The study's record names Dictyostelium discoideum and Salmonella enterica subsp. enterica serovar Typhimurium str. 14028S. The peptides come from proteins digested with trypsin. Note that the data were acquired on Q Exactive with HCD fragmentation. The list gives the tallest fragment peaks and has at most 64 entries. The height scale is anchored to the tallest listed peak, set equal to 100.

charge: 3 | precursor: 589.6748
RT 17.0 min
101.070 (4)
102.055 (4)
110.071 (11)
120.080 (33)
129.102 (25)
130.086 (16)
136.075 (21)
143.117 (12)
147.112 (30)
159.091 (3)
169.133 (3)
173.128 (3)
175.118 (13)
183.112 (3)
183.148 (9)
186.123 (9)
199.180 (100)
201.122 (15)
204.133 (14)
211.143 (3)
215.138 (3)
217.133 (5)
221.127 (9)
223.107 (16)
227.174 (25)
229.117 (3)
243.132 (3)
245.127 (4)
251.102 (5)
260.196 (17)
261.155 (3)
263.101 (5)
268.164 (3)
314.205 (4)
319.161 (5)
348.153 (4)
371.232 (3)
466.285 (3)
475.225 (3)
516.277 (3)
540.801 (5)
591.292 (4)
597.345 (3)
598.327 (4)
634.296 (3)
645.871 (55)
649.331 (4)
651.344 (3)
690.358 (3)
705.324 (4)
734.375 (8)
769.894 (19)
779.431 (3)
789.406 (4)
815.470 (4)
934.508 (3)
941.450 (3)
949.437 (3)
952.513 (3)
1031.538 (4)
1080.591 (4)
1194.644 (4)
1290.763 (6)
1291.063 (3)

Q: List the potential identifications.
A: LISYPLGAHDVVIELK (very high, 99%)

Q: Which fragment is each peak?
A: imm. E = 102.055; imm. H = 110.071; y1-H2O = 129.102; y1-NH3 = 130.086; imm. Y = 136.075; y1 = 147.112; IS-CO internal = 173.128; IS-H2O internal = 183.112; PL-CO internal = 183.148; a2 = 199.180; IS internal = 201.122; PL internal = 211.143; IE-CO internal = 215.138; SY-CO internal = 223.107; b2 = 227.174; IE internal = 243.132; SY internal = 251.102; y2 = 260.196; PLG internal = 268.164; b3 = 314.205; SYP internal = 348.153; y3-H2O = 371.232; y10++ = 540.801; y11++ = 597.345; y12++ = 645.871; b8 = 815.470; b9-H2O = 934.508; b9 = 952.513; y10 = 1080.591

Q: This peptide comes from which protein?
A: Rho GTPase-activating protein gacJJ (gacJJ, Q54FG5, Dictyostelium discoideum), residues 159 to 174.

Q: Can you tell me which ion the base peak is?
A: That's a2 at m/z 199.180, in other words the first 2 residues (LI), charge 1+, minus CO.

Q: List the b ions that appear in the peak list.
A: b2, b3, b8 and b9.